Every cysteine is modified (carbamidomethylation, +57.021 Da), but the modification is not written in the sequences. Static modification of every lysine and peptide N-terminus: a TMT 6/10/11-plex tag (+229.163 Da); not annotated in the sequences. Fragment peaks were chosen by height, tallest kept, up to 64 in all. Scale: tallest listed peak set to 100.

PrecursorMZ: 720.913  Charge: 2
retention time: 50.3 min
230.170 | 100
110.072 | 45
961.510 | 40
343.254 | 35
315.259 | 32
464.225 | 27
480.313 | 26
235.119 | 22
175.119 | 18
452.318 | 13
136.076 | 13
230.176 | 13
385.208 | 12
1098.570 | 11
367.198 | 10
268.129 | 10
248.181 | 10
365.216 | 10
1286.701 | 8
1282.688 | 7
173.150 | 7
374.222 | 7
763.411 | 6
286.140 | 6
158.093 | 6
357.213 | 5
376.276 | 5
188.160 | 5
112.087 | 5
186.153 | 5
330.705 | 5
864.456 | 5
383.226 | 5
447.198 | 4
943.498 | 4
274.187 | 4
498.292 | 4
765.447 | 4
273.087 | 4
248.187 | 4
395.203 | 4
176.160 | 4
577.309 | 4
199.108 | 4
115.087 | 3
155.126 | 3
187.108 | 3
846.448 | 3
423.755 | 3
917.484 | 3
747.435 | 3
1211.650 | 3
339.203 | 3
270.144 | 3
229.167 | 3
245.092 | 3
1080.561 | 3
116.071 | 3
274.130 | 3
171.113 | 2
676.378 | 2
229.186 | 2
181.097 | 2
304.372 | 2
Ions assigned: 175.119 -> y1 +R, 395.203 -> y3 +GY, 464.225 -> y4 +S(-18.01), 577.309 -> y5 +I, 676.378 -> y6 +V, 763.411 -> y7 +S, 864.456 -> y8 +T, 961.510 -> y9 +P, 1098.570 -> y10 +H, 343.254 -> b1 +I, 480.313 -> b2 +H, 765.447 -> b5 +PTS, 383.226 -> b5^2, 158.093 -> y1-17, 447.198 -> y4-17, 846.448 -> y8-18, 943.498 -> y9-18, 1080.561 -> y10-18, 747.435 -> b5-18, 374.222 -> b5-18^2, 423.755 -> b6-18^2, 315.259 -> a1, 452.318 -> a2, 171.113 -> internal-PT-28, 181.097 -> internal-PT-18, 187.108 -> internal-SV, 199.108 -> internal-PT, 235.119 -> internal-HP, 268.129 -> internal-PTS-18, 286.140 -> internal-PTS, 339.203 -> internal-VIS(-18.01)G, 385.208 -> internal-PTSV, 498.292 -> internal-PTSVI, 110.072 -> Imm-H, 112.087 -> Imm-R-17, 136.076 -> Imm-Y, 230.170 -> whole tag
First choice: IHPTSVIS(-18.01)GYR 0.90
Mods: dehydration on S8
Chemical formula: C63[13C]4H106N17[15N]O17
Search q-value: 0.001
From protein: T-complex protein 1 subunit alpha (TCP1, P17987)
Precursor neutral mass: 1439.811 Da
Order not fixed by the main ion series: G9-Y10

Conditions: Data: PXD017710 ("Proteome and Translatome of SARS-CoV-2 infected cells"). The material is from Homo sapiens. The sample: run type: fraction series; material: cells; fraction: 8. Proteolysis was carried out with trypsin. These are HCD spectra acquired on Q Exactive HF.